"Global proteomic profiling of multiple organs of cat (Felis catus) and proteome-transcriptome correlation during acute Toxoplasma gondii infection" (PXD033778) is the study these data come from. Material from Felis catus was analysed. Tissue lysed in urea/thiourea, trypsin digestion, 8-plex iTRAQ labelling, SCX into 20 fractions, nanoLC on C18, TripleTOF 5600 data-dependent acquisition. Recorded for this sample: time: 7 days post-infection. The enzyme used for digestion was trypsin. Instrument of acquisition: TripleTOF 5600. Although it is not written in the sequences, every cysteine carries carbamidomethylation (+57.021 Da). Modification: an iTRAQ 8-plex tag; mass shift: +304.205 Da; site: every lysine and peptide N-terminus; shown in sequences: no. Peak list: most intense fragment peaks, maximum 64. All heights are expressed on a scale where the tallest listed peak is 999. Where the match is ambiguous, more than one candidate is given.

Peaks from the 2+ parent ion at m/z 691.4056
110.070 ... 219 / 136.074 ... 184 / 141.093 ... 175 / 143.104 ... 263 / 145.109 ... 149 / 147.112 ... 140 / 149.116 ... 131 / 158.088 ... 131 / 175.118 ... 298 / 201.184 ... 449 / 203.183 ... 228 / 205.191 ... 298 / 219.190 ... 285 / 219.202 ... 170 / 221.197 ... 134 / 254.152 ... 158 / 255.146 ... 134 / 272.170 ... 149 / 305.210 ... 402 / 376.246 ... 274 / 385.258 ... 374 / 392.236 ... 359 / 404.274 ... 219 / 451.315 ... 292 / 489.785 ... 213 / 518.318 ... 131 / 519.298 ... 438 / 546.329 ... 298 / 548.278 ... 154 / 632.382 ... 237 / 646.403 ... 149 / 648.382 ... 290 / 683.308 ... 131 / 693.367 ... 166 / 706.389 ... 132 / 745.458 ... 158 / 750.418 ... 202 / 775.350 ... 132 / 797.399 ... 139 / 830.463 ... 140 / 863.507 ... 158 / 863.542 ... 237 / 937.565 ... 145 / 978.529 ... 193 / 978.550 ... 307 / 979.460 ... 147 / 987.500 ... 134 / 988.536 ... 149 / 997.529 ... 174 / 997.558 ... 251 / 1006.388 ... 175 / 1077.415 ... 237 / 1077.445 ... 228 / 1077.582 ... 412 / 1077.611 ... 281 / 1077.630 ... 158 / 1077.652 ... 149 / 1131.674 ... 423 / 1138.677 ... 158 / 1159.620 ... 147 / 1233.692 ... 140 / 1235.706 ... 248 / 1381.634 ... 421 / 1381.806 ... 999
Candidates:
1) VDIIHDLPR (confidence 99%)
PTMs: only the fixed ones | Formula: C55[13C]7H104N17[15N]O17 | Calculated monoisotopic mass: 1380.8032 Da | Bond coverage: 7 of 8 | Source protein: Titin (TTN, A0ABI8A553) | Residues: 20098-20106 | Measured neutral mass: 1380.797 Da | Stretches of unproven order: H5-D6
Fragment assignments: 175.118 y1; 272.170 y2; 385.258 y3; 750.418 y6; 863.507 y7; 978.529 y8; 404.274 b1; 519.298 b2; 632.382 b3; 745.458 b4; 997.558 b6; 255.146 y2-NH3; 1381.806 precursor; 110.070 Imm-H; 305.210 intact tag